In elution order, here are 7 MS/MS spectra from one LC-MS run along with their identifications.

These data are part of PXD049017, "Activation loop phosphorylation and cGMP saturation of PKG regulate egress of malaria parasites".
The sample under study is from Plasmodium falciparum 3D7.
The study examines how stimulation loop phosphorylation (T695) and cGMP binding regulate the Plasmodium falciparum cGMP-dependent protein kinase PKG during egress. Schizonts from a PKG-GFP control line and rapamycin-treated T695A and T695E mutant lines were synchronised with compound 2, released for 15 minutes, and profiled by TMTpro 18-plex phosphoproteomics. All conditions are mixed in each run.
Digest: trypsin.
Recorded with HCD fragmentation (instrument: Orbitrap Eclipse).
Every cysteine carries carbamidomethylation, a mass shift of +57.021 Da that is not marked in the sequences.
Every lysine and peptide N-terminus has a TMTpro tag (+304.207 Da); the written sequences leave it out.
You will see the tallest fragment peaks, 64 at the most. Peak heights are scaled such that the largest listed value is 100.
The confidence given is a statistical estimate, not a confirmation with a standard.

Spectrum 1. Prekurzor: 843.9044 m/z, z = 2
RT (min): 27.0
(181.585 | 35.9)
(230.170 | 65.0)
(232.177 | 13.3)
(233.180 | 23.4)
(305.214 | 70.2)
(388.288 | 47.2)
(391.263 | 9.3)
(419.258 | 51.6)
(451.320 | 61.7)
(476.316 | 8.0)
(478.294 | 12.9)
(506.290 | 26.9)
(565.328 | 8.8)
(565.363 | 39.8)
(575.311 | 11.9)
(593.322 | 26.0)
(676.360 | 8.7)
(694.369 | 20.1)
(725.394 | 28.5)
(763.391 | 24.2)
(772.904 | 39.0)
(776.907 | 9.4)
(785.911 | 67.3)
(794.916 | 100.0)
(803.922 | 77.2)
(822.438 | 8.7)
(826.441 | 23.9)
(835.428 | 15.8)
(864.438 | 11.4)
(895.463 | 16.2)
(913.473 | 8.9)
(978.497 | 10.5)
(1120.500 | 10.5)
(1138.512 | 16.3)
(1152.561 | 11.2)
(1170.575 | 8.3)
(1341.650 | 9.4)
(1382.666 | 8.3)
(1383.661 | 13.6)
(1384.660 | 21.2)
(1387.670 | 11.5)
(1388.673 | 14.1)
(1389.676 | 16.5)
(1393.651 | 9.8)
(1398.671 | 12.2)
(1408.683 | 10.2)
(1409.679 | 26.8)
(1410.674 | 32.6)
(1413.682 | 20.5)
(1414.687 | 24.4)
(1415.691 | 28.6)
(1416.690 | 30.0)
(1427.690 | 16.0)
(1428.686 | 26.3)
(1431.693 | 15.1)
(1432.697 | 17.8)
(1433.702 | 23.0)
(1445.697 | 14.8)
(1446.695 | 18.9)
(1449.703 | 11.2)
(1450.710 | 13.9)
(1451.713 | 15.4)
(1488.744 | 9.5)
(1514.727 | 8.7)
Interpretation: NSSTS[Phospho]TCNK
P(correct): 85%
Next best: NSST[Phospho]STCNK, probability 10%
Positional isomers that this scan does not fully resolve.
Monoisotopic mass: 1685.7941 Da; Matched intensity: 38%; Precursor neutral mass: 1685.794 Da
Annotated peaks (first sequence):
(181.585 | 35.9) none
(230.170 | 65.0) none
(232.177 | 13.3) none
(233.180 | 23.4) none
(305.214 | 70.2) tag ion
(388.288 | 47.2) none
(391.263 | 9.3) a1
(419.258 | 51.6) b1
(451.320 | 61.7) y1
(476.316 | 8.0) none
(478.294 | 12.9) a2
(506.290 | 26.9) b2
(565.328 | 8.8) a3
(565.363 | 39.8) y2
(575.311 | 11.9) b3-H2O
(593.322 | 26.0) b3
(676.360 | 8.7) b4-H2O
(694.369 | 20.1) b4
(725.394 | 28.5) y3
(763.391 | 24.2) b5-H3PO4
(772.904 | 39.0) none
(776.907 | 9.4) none
(785.911 | 67.3) none
(794.916 | 100.0) p-H3PO4^2
(803.922 | 77.2) none
(822.438 | 8.7) none
(826.441 | 23.9) y4
(835.428 | 15.8) none
(864.438 | 11.4) b6-H3PO4
(895.463 | 16.2) y5-H3PO4
(913.473 | 8.9) none
(978.497 | 10.5) none
(1120.500 | 10.5) none
(1138.512 | 16.3) b8-H3PO4
(1152.561 | 11.2) none
(1170.575 | 8.3) y8-H3PO4
(1341.650 | 9.4) none
(1382.666 | 8.3) none
(1383.661 | 13.6) none
(1384.660 | 21.2) none
(1387.670 | 11.5) none
(1388.673 | 14.1) none
(1389.676 | 16.5) none
(1393.651 | 9.8) none
(1398.671 | 12.2) none
(1408.683 | 10.2) none
(1409.679 | 26.8) none
(1410.674 | 32.6) none
(1413.682 | 20.5) none
(1414.687 | 24.4) none
(1415.691 | 28.6) none
(1416.690 | 30.0) none
(1427.690 | 16.0) none
(1428.686 | 26.3) none
(1431.693 | 15.1) none
(1432.697 | 17.8) none
(1433.702 | 23.0) none
(1445.697 | 14.8) none
(1446.695 | 18.9) none
(1449.703 | 11.2) none
(1450.710 | 13.9) none
(1451.713 | 15.4) none
(1488.744 | 9.5) none
(1514.727 | 8.7) none

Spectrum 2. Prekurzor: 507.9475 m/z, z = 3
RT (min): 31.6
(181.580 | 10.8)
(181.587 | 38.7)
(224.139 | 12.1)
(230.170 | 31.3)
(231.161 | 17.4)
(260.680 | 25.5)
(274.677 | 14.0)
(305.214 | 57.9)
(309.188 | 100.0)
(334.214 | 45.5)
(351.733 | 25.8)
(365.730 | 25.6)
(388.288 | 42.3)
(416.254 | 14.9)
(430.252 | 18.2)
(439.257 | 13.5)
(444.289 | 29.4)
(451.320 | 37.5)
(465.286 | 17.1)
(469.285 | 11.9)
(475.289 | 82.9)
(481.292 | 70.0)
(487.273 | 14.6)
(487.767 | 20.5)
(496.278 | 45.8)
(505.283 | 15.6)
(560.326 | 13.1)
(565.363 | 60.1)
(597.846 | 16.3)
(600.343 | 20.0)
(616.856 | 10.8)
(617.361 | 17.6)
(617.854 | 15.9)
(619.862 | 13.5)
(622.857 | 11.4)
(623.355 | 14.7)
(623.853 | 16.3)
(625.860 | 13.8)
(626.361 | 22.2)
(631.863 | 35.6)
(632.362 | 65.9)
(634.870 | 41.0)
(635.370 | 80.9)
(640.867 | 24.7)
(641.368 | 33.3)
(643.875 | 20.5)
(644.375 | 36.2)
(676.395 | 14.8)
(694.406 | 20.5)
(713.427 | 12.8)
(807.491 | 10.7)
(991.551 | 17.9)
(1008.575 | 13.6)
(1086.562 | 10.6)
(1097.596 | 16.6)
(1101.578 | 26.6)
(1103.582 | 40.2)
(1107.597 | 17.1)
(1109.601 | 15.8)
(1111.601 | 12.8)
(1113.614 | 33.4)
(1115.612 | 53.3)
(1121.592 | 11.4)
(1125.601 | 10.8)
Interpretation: RSS[Phospho]LENK
P(correct): 95%
Next best: RS[Phospho]SLENK, probability 5%
Positional isomers that this scan does not fully resolve.
Monoisotopic mass: 1520.8209 Da; Matched intensity: 27%; Precursor neutral mass: 1520.821 Da
Annotated peaks (first sequence):
(181.580 | 10.8) none
(181.587 | 38.7) none
(224.139 | 12.1) none
(230.170 | 31.3) none
(231.161 | 17.4) b1^2
(260.680 | 25.5) none
(274.677 | 14.0) b2^2
(305.214 | 57.9) tag ion
(309.188 | 100.0) b3-H3PO4^2
(334.214 | 45.5) none
(351.733 | 25.8) none
(365.730 | 25.6) b4-H3PO4^2
(388.288 | 42.3) none
(416.254 | 14.9) none
(430.252 | 18.2) b5-H3PO4^2
(439.257 | 13.5) none
(444.289 | 29.4) none
(451.320 | 37.5) y1
(465.286 | 17.1) none
(469.285 | 11.9) none
(475.289 | 82.9) p-H3PO4^3
(481.292 | 70.0) none
(487.273 | 14.6) b6-H3PO4^2
(487.767 | 20.5) none
(496.278 | 45.8) none
(505.283 | 15.6) none
(560.326 | 13.1) none
(565.363 | 60.1) y2
(597.846 | 16.3) none
(600.343 | 20.0) none
(616.856 | 10.8) none
(617.361 | 17.6) none
(617.854 | 15.9) none
(619.862 | 13.5) none
(622.857 | 11.4) none
(623.355 | 14.7) none
(623.853 | 16.3) none
(625.860 | 13.8) none
(626.361 | 22.2) none
(631.863 | 35.6) none
(632.362 | 65.9) none
(634.870 | 41.0) none
(635.370 | 80.9) none
(640.867 | 24.7) none
(641.368 | 33.3) none
(643.875 | 20.5) none
(644.375 | 36.2) none
(676.395 | 14.8) y3-H2O
(694.406 | 20.5) y3
(713.427 | 12.8) none
(807.491 | 10.7) y4
(991.551 | 17.9) none
(1008.575 | 13.6) none
(1086.562 | 10.6) none
(1097.596 | 16.6) none
(1101.578 | 26.6) none
(1103.582 | 40.2) none
(1107.597 | 17.1) none
(1109.601 | 15.8) none
(1111.601 | 12.8) none
(1113.614 | 33.4) none
(1115.612 | 53.3) none
(1121.592 | 11.4) none
(1125.601 | 10.8) none

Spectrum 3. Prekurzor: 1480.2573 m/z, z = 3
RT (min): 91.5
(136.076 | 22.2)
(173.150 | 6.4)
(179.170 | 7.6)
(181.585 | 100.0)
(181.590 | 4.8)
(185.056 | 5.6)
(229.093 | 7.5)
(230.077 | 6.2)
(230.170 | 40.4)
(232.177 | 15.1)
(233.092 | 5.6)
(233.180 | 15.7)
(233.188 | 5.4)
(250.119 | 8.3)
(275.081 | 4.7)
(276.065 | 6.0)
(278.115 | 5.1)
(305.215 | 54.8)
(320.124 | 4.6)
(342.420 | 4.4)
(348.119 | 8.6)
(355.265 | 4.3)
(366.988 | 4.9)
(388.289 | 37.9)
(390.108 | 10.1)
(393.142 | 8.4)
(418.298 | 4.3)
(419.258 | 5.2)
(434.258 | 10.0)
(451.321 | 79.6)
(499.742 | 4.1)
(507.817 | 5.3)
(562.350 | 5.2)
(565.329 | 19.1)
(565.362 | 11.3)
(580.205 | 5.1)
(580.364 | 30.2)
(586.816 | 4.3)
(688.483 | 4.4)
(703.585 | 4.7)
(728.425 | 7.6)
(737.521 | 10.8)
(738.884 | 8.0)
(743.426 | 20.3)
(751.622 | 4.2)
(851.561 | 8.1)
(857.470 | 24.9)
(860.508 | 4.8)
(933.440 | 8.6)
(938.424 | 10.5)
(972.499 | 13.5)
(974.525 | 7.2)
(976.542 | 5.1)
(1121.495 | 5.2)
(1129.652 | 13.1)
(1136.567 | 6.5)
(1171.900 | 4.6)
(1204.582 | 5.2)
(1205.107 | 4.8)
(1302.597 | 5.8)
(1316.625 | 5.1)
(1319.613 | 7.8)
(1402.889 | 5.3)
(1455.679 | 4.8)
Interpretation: KNYDS[Phospho]YDNCDNYDNCDNYDS[Phospho]YDNYEK
P(correct): 95%
Monoisotopic mass: 4437.7487 Da; Matched intensity: 44%; Precursor neutral mass: 4437.750 Da
Annotated peaks:
(136.076 | 22.2) Imm-Y
(173.150 | 6.4) none
(179.170 | 7.6) none
(181.585 | 100.0) none
(181.590 | 4.8) none
(185.056 | 5.6) none
(229.093 | 7.5) none
(230.077 | 6.2) none
(230.170 | 40.4) none
(232.177 | 15.1) none
(233.092 | 5.6) none
(233.180 | 15.7) none
(233.188 | 5.4) none
(250.119 | 8.3) none
(275.081 | 4.7) none
(276.065 | 6.0) none
(278.115 | 5.1) none
(305.215 | 54.8) tag ion
(320.124 | 4.6) none
(342.420 | 4.4) none
(348.119 | 8.6) none
(355.265 | 4.3) none
(366.988 | 4.9) none
(388.289 | 37.9) none
(390.108 | 10.1) internal DNC
(393.142 | 8.4) internal NYD
(418.298 | 4.3) none
(419.258 | 5.2) none
(434.258 | 10.0) none
(451.321 | 79.6) y1
(499.742 | 4.1) none
(507.817 | 5.3) b3^2
(562.350 | 5.2) y2-H2O
(565.329 | 19.1) b4^2
(565.362 | 11.3) none
(580.205 | 5.1) none
(580.364 | 30.2) y2
(586.816 | 4.3) none
(688.483 | 4.4) none
(703.585 | 4.7) none
(728.425 | 7.6) none
(737.521 | 10.8) b1
(738.884 | 8.0) b7-H3PO4^2
(743.426 | 20.3) y3
(751.622 | 4.2) none
(851.561 | 8.1) b2
(857.470 | 24.9) y4
(860.508 | 4.8) none
(933.440 | 8.6) b10-H3PO4^2
(938.424 | 10.5) none
(972.499 | 13.5) y5
(974.525 | 7.2) none
(976.542 | 5.1) none
(1121.495 | 5.2) none
(1129.652 | 13.1) b4
(1136.567 | 6.5) none
(1171.900 | 4.6) none
(1204.582 | 5.2) y7-H3PO4
(1205.107 | 4.8) none
(1302.597 | 5.8) none
(1316.625 | 5.1) none
(1319.613 | 7.8) y8-H3PO4
(1402.889 | 5.3) none
(1455.679 | 4.8) none

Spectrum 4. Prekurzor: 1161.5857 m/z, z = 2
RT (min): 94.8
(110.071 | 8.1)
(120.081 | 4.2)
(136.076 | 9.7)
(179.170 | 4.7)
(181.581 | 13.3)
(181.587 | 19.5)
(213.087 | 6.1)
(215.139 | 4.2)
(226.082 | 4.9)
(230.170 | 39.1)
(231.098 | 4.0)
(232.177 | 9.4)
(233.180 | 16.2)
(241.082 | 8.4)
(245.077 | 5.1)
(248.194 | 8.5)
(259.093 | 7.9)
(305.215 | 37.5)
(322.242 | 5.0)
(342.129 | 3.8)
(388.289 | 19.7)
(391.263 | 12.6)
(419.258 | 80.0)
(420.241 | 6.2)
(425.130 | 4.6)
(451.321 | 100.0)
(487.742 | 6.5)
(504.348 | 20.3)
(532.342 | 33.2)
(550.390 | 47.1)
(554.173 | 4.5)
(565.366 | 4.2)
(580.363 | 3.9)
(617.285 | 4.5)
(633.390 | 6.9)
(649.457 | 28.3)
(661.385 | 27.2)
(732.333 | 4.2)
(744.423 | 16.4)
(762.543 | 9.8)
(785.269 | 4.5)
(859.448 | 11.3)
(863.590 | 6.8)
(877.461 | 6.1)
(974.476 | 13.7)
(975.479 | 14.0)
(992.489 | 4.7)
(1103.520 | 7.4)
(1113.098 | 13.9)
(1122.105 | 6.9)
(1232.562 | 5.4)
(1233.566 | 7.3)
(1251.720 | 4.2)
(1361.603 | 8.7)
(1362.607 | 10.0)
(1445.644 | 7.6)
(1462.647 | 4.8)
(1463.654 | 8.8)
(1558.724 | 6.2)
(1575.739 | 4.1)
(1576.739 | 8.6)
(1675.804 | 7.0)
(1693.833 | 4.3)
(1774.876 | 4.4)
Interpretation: NIET[Phospho]DDEEETLVVK
P(correct): 99%
Monoisotopic mass: 2321.1536 Da; Matched intensity: 65%; Precursor neutral mass: 2321.157 Da
Annotated peaks:
(110.071 | 8.1) none
(120.081 | 4.2) none
(136.076 | 9.7) none
(179.170 | 4.7) none
(181.581 | 13.3) none
(181.587 | 19.5) none
(213.087 | 6.1) internal ET-H2O
(215.139 | 4.2) internal TL
(226.082 | 4.9) none
(230.170 | 39.1) none
(231.098 | 4.0) internal ET
(232.177 | 9.4) none
(233.180 | 16.2) none
(241.082 | 8.4) internal EE-H2O
(245.077 | 5.1) internal DE
(248.194 | 8.5) none
(259.093 | 7.9) internal EE
(305.215 | 37.5) tag ion
(322.242 | 5.0) none
(342.129 | 3.8) none
(388.289 | 19.7) none
(391.263 | 12.6) a1
(419.258 | 80.0) b1
(420.241 | 6.2) none
(425.130 | 4.6) none
(451.321 | 100.0) y1
(487.742 | 6.5) none
(504.348 | 20.3) a2
(532.342 | 33.2) b2
(550.390 | 47.1) y2
(554.173 | 4.5) none
(565.366 | 4.2) none
(580.363 | 3.9) none
(617.285 | 4.5) none
(633.390 | 6.9) a3
(649.457 | 28.3) y3
(661.385 | 27.2) b3
(732.333 | 4.2) none
(744.423 | 16.4) b4-H3PO4
(762.543 | 9.8) y4
(785.269 | 4.5) none
(859.448 | 11.3) b5-H3PO4
(863.590 | 6.8) y5
(877.461 | 6.1) none
(974.476 | 13.7) b6-H3PO4
(975.479 | 14.0) b6-H3PO4 iso1
(992.489 | 4.7) none
(1103.520 | 7.4) b7-H3PO4
(1113.098 | 13.9) none
(1122.105 | 6.9) none
(1232.562 | 5.4) b8-H3PO4
(1233.566 | 7.3) b8-H3PO4 iso1
(1251.720 | 4.2) none
(1361.603 | 8.7) b9-H3PO4
(1362.607 | 10.0) b9-H3PO4 iso1
(1445.644 | 7.6) none
(1462.647 | 4.8) b10-H3PO4
(1463.654 | 8.8) none
(1558.724 | 6.2) none
(1575.739 | 4.1) b11-H3PO4
(1576.739 | 8.6) none
(1675.804 | 7.0) none
(1693.833 | 4.3) none
(1774.876 | 4.4) none

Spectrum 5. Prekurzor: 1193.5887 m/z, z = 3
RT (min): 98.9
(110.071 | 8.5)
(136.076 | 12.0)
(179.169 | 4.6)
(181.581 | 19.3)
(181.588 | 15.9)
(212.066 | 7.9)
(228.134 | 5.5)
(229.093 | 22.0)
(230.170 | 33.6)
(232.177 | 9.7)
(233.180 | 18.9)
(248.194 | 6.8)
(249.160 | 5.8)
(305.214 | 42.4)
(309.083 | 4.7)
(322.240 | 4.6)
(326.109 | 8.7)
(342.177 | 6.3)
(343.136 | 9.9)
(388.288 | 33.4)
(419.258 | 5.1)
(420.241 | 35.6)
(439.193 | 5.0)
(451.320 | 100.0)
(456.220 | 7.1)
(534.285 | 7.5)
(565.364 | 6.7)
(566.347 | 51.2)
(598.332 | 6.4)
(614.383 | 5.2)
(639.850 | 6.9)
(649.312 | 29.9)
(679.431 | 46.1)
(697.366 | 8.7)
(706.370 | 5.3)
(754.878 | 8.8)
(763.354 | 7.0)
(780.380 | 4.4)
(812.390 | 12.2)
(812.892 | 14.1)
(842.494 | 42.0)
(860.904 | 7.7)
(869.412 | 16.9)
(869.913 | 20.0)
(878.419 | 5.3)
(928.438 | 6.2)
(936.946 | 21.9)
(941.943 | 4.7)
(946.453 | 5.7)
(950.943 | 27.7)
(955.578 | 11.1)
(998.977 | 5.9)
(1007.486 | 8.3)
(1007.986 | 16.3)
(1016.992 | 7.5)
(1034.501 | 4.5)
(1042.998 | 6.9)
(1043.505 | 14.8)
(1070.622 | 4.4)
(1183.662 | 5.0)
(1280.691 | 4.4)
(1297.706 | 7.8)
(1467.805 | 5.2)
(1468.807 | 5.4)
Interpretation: DNDNKT[Phospho]DDDNYIAVNNNLYLDK
P(correct): 99%
Monoisotopic mass: 3577.7395 Da; Matched intensity: 69%; Precursor neutral mass: 3577.744 Da
Annotated peaks:
(110.071 | 8.5) none
(136.076 | 12.0) Imm-Y
(179.169 | 4.6) none
(181.581 | 19.3) none
(181.588 | 15.9) none
(212.066 | 7.9) none
(228.134 | 5.5) internal NL
(229.093 | 22.0) internal NN
(230.170 | 33.6) none
(232.177 | 9.7) none
(233.180 | 18.9) none
(248.194 | 6.8) none
(249.160 | 5.8) none
(305.214 | 42.4) tag ion
(309.083 | 4.7) none
(322.240 | 4.6) none
(326.109 | 8.7) none
(342.177 | 6.3) internal NNL
(343.136 | 9.9) internal NNN
(388.288 | 33.4) none
(419.258 | 5.1) none
(420.241 | 35.6) b1
(439.193 | 5.0) none
(451.320 | 100.0) y1
(456.220 | 7.1) internal NNNL
(534.285 | 7.5) b2
(565.364 | 6.7) none
(566.347 | 51.2) y2
(598.332 | 6.4) b5^2
(614.383 | 5.2) none
(639.850 | 6.9) b6-H3PO4^2
(649.312 | 29.9) b3
(679.431 | 46.1) y3
(697.366 | 8.7) b7-H3PO4^2
(706.370 | 5.3) none
(754.878 | 8.8) b8-H3PO4^2
(763.354 | 7.0) b4
(780.380 | 4.4) none
(812.390 | 12.2) b9-H3PO4^2
(812.892 | 14.1) b9-H3PO4^2 iso1
(842.494 | 42.0) y4
(860.904 | 7.7) none
(869.412 | 16.9) b10-H3PO4^2
(869.913 | 20.0) b10-H3PO4^2 iso1
(878.419 | 5.3) none
(928.438 | 6.2) none
(936.946 | 21.9) none
(941.943 | 4.7) none
(946.453 | 5.7) none
(950.943 | 27.7) b11-H3PO4^2
(955.578 | 11.1) y5
(998.977 | 5.9) none
(1007.486 | 8.3) b12-H3PO4^2
(1007.986 | 16.3) b12-H3PO4^2 iso1
(1016.992 | 7.5) none
(1034.501 | 4.5) none
(1042.998 | 6.9) b13-H3PO4^2
(1043.505 | 14.8) b13-H3PO4^2 iso1
(1070.622 | 4.4) none
(1183.662 | 5.0) y7
(1280.691 | 4.4) y8-NH3
(1297.706 | 7.8) y8
(1467.805 | 5.2) y10
(1468.807 | 5.4) y10 iso1

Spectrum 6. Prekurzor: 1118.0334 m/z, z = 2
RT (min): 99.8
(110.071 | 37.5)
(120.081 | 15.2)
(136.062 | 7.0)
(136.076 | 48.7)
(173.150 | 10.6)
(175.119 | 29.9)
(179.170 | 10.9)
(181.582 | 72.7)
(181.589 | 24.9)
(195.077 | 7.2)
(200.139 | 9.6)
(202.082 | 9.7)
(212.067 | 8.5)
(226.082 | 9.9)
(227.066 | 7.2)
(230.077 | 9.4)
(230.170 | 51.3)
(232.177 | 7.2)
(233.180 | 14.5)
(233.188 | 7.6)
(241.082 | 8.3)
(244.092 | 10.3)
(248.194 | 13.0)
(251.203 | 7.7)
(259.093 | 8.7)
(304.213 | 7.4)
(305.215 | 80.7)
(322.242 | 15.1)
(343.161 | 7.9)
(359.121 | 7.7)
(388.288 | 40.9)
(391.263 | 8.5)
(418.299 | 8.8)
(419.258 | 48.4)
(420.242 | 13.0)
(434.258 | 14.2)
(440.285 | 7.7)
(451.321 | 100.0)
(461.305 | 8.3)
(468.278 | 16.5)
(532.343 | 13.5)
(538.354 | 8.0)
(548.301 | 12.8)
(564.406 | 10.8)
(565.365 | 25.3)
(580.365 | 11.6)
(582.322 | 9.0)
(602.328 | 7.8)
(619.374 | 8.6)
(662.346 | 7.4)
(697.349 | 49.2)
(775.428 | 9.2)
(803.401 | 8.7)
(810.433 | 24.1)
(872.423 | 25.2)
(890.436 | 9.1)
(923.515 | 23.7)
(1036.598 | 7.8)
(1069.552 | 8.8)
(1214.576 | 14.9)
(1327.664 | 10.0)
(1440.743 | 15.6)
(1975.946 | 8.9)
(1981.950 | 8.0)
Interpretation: YNDILLNDS[Phospho]NSANLER
P(correct): 95%
Monoisotopic mass: 2234.0541 Da; Matched intensity: 33%; Precursor neutral mass: 2234.052 Da
Annotated peaks:
(110.071 | 37.5) none
(120.081 | 15.2) none
(136.062 | 7.0) none
(136.076 | 48.7) Imm-Y
(173.150 | 10.6) none
(175.119 | 29.9) y1
(179.170 | 10.9) none
(181.582 | 72.7) none
(181.589 | 24.9) none
(195.077 | 7.2) none
(200.139 | 9.6) none
(202.082 | 9.7) none
(212.067 | 8.5) none
(226.082 | 9.9) none
(227.066 | 7.2) none
(230.077 | 9.4) none
(230.170 | 51.3) none
(232.177 | 7.2) none
(233.180 | 14.5) none
(233.188 | 7.6) none
(241.082 | 8.3) none
(244.092 | 10.3) none
(248.194 | 13.0) none
(251.203 | 7.7) none
(259.093 | 8.7) none
(304.213 | 7.4) none
(305.215 | 80.7) tag ion
(322.242 | 15.1) none
(343.161 | 7.9) internal NDI
(359.121 | 7.7) none
(388.288 | 40.9) none
(391.263 | 8.5) none
(418.299 | 8.8) none
(419.258 | 48.4) none
(420.242 | 13.0) none
(434.258 | 14.2) none
(440.285 | 7.7) a1
(451.321 | 100.0) none
(461.305 | 8.3) none
(468.278 | 16.5) b1
(532.343 | 13.5) none
(538.354 | 8.0) none
(548.301 | 12.8) none
(564.406 | 10.8) none
(565.365 | 25.3) none
(580.365 | 11.6) none
(582.322 | 9.0) b2
(602.328 | 7.8) y5
(619.374 | 8.6) none
(662.346 | 7.4) none
(697.349 | 49.2) b3
(775.428 | 9.2) none
(803.401 | 8.7) y7
(810.433 | 24.1) b4
(872.423 | 25.2) y8-H3PO4
(890.436 | 9.1) none
(923.515 | 23.7) b5
(1036.598 | 7.8) b6
(1069.552 | 8.8) none
(1214.576 | 14.9) y11-H3PO4
(1327.664 | 10.0) y12-H3PO4
(1440.743 | 15.6) y13-H3PO4
(1975.946 | 8.9) none
(1981.950 | 8.0) none

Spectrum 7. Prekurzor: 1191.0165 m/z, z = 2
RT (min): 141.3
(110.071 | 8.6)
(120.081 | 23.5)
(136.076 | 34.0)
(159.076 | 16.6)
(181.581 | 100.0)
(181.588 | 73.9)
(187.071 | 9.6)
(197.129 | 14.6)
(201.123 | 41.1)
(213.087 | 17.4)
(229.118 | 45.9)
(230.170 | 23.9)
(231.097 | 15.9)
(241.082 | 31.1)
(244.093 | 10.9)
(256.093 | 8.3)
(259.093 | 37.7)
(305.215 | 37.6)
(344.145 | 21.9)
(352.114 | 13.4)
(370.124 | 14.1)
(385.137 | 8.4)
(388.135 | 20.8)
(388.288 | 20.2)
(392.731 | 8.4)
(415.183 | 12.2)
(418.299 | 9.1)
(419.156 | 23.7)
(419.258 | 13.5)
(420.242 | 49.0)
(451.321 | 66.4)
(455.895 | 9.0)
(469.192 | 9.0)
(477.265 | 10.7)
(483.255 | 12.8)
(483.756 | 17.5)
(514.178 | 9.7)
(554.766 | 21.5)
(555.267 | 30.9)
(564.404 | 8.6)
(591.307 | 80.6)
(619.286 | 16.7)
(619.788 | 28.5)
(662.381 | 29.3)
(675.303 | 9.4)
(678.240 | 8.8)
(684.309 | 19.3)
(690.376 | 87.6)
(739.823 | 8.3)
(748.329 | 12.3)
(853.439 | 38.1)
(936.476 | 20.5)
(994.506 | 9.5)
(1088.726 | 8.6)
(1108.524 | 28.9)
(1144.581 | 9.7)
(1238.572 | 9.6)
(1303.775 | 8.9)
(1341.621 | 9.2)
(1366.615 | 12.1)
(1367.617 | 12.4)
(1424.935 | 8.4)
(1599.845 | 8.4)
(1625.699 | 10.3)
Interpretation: DGNVYT[Phospho]GDEEEEIDIDAI
P(correct): 90%
Monoisotopic mass: 2380.0168 Da; Matched intensity: 35%; Precursor neutral mass: 2380.018 Da
Annotated peaks:
(110.071 | 8.6) none
(120.081 | 23.5) none
(136.076 | 34.0) Imm-Y
(159.076 | 16.6) none
(181.581 | 100.0) none
(181.588 | 73.9) none
(187.071 | 9.6) none
(197.129 | 14.6) none
(201.123 | 41.1) none
(213.087 | 17.4) none
(229.118 | 45.9) none
(230.170 | 23.9) none
(231.097 | 15.9) none
(241.082 | 31.1) none
(244.093 | 10.9) none
(256.093 | 8.3) none
(259.093 | 37.7) none
(305.215 | 37.6) tag ion
(344.145 | 21.9) internal DID
(352.114 | 13.4) none
(370.124 | 14.1) internal EEE-H2O
(385.137 | 8.4) none
(388.135 | 20.8) internal EEE
(388.288 | 20.2) none
(392.731 | 8.4) none
(415.183 | 12.2) internal DIDA
(418.299 | 9.1) none
(419.156 | 23.7) none
(419.258 | 13.5) none
(420.242 | 49.0) b1
(451.321 | 66.4) none
(455.895 | 9.0) none
(469.192 | 9.0) none
(477.265 | 10.7) b2
(483.255 | 12.8) none
(483.756 | 17.5) none
(514.178 | 9.7) none
(554.766 | 21.5) none
(555.267 | 30.9) none
(564.404 | 8.6) none
(591.307 | 80.6) b3
(619.286 | 16.7) none
(619.788 | 28.5) none
(662.381 | 29.3) a4
(675.303 | 9.4) none
(678.240 | 8.8) none
(684.309 | 19.3) none
(690.376 | 87.6) b4
(739.823 | 8.3) none
(748.329 | 12.3) none
(853.439 | 38.1) b5
(936.476 | 20.5) b6-H3PO4
(994.506 | 9.5) none
(1088.726 | 8.6) none
(1108.524 | 28.9) b8-H3PO4
(1144.581 | 9.7) none
(1238.572 | 9.6) none
(1303.775 | 8.9) none
(1341.621 | 9.2) none
(1366.615 | 12.1) b10-H3PO4
(1367.617 | 12.4) b10-H3PO4 iso1
(1424.935 | 8.4) none
(1599.845 | 8.4) none
(1625.699 | 10.3) none